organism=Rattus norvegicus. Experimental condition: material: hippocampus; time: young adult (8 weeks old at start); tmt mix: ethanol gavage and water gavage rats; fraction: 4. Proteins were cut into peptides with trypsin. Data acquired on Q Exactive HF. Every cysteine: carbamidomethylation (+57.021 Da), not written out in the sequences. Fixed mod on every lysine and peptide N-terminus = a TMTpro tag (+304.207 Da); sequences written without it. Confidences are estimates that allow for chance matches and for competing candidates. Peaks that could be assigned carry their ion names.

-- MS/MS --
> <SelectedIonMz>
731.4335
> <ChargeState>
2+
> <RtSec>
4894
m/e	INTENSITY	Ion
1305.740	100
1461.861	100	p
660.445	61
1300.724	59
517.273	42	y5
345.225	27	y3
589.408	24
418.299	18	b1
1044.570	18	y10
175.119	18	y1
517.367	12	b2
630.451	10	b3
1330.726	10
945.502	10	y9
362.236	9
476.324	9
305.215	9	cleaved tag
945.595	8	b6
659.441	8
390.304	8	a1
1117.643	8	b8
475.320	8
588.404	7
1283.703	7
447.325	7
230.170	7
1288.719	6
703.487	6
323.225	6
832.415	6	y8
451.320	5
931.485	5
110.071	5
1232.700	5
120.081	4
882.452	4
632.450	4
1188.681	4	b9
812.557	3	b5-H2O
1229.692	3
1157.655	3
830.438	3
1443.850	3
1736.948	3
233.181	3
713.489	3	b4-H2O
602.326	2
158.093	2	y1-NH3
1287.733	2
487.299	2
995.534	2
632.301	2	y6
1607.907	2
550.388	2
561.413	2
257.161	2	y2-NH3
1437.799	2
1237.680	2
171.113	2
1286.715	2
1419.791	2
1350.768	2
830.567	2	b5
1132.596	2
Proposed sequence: IVLTVDGDAVR, probability 99%
Error: +0.1 ppm
Share of listed intensity explained: 43%
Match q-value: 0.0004